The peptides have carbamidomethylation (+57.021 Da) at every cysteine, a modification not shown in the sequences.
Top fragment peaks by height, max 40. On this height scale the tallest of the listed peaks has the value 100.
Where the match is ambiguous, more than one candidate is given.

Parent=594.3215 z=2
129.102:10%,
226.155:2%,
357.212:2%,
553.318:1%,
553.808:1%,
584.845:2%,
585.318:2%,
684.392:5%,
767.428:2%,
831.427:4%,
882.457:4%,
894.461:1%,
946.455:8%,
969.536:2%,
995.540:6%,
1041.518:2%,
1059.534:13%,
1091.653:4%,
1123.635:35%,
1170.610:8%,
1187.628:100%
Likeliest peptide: KIDM(+15.99)PHRFK, 0.99
PTMs: oxidation on M4 | Molecular formula: C53H86N16O13S | Monoisotopic mass: 1186.6281 Da | Precursor mass error: +0.3 ppm | Cleavages seen: 6 of 8 | From protein: Protein kinase C theta type (PRKCQ, Q04759) | Location: 227-235 | Order taken from the database: P5-R7
Fragment assignments: 684.392 (y5), 831.427 (y6), 946.455 (y7), 1059.534 (y8), 357.212 (b3), 894.461 (b7), 1041.518 (b8), 129.102 (y1-H2O), 767.428 (y6-CH4SO), 882.457 (y7-CH4SO), 995.540 (y8-CH4SO), 585.318 (precursor-H2O^2), 1187.628 (precursor)

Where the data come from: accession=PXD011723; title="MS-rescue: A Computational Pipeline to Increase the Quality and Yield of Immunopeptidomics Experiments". Origin (species): Homo sapiens. The peptides were analyzed without enzymatic digestion. MS/MS acquired on Orbitrap Fusion Lumos.